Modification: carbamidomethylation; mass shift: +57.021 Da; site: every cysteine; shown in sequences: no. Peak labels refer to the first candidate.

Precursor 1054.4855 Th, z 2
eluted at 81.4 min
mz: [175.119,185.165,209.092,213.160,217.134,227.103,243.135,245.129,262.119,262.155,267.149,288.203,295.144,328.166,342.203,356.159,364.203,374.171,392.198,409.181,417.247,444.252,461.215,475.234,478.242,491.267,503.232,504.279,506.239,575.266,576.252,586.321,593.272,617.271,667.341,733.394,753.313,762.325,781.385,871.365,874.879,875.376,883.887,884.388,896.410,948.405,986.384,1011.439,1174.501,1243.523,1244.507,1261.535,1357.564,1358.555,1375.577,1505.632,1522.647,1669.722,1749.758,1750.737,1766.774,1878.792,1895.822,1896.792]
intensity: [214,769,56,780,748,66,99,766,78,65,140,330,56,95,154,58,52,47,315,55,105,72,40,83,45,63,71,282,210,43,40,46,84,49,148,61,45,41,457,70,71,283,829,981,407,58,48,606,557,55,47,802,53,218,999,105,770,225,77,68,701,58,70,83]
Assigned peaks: [(175.12, "y1 +R"), (288.20, "y2 +L"), (417.25, "y3 +E"), (504.28, "y4 +S"), (667.34, "y5 +Y"), (781.39, "y6 +N"), (896.41, "y7 +D"), (1011.44, "y8 +D"), (1174.50, "y9 +Y"), (1261.54, "y10 +S"), (1375.58, "y11 +N"), (1522.65, "y12 +F"), (1669.72, "y13 +F"), (1766.77, "y14 +P"), (883.89, "y14(2+)"), (1895.82, "y15 +E"), (948.41, "y15(2+)"), (213.16, "b2 +VL"), (342.20, "b3 +E"), (586.32, "b5 +PF"), (733.39, "b6 +F"), (1243.52, "y10-H2O"), (1244.51, "y10-NH3"), (1357.56, "y11-H2O"), (1358.56, "y11-NH3"), (1505.63, "y12-NH3"), (753.31, "y12-NH3(2+)"), (874.88, "y14-H2O(2+)"), (875.38, "y14-NH3(2+)"), (1878.79, "y15-NH3"), (185.17, "a2"), (209.09, "EP-H2O internal"), (217.13, "PF-CO internal"), (227.10, "EP internal"), (243.14, "LE internal"), (245.13, "PF internal"), (262.12, "FN internal"), (267.15, "FF-CO internal"), (295.14, "FF internal"), (356.16, "EPF-H2O internal"), (374.17, "EPF internal"), (392.20, "PFF internal"), (506.24, "PFFN internal"), (593.27, "PFFNS internal"), (884.39, "y14(2+) M+1")]
Assignment: VLEPFFNSYDDNYSELR
Reliability: confident, 99%
Monoisotopic mass: 2106.9535 Da | Precursor error: +1.4 ppm | Share of listed intensity explained: 92% | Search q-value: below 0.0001 | From protein: H(+)-transporting two-sector ATPase (Esi_0165_0035, D8LGA9) | Protein's organism: Ectocarpus siliculosus | Measured neutral mass: 2106.956 Da

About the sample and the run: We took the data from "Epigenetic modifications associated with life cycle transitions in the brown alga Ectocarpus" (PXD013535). Origin (species): Ectocarpus siliculosus. Recorded for this sample: strain: Ec32; material: histones from isolated nuclei; extract: acid-extracted histones, SDS-PAGE gel band, protease digest. Protease for the digest: trypsin. Data were collected with HCD fragmentation on Q Exactive HF-X.